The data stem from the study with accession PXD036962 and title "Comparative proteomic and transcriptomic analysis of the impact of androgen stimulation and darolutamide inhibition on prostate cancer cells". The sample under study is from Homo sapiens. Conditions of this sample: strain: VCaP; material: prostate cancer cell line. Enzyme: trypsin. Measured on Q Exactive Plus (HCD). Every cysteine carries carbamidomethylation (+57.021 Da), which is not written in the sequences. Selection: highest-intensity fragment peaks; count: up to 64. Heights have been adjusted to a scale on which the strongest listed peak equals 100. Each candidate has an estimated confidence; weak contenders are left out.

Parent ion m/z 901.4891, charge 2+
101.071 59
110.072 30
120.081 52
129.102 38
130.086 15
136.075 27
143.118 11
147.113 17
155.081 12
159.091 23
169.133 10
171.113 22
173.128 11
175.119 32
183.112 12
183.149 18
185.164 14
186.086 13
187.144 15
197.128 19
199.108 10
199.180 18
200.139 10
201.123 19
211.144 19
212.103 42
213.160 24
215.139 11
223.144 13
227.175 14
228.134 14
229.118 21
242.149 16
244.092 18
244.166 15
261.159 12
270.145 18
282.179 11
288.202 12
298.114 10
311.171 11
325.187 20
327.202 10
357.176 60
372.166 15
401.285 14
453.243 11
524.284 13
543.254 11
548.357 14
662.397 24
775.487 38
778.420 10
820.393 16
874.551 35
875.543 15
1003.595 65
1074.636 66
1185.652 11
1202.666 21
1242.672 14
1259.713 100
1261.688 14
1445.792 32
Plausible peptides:
  LDQWGQAEVLNFLLR (99%)
Mods: none | Calculated mass: 1800.9523 Da | Mass error: +6.3 ppm | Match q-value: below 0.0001 | Protein match: AP-4 complex subunit beta-1 (AP4B1, Q9Y6B7) | Taxon: Homo sapiens | Measured neutral mass: 1800.964 Da
Peak assignments:
m/z 175.12: y1+
m/z 288.20: y2+
m/z 401.29: y3+
m/z 548.36: y4+
m/z 662.40: y5+
m/z 775.49: y6+
m/z 874.55: y7+
m/z 1003.60: y8+
m/z 1074.64: y9+
m/z 1202.67: y10+
m/z 1259.71: y11+
m/z 1445.79: y12+
m/z 229.12: b2+
m/z 357.18: b3+
m/z 543.25: b4+
m/z 1185.65: y10-NH3+
m/z 1242.67: y11-NH3+
m/z 778.42: y13-H2O++
m/z 201.12: a2+
m/z 185.16: VL-CO internal
m/z 186.09: GQ internal
m/z 199.18: LL-CO internal
m/z 200.14: LN-CO internal
m/z 213.16: VL internal
m/z 227.18: LL internal
m/z 228.13: LN internal
m/z 244.09: DQ internal
m/z 261.16: FL internal
m/z 327.20: VLN internal
m/z 372.17: QWG internal
m/z 101.07: imm Q
m/z 120.08: imm F
m/z 159.09: imm W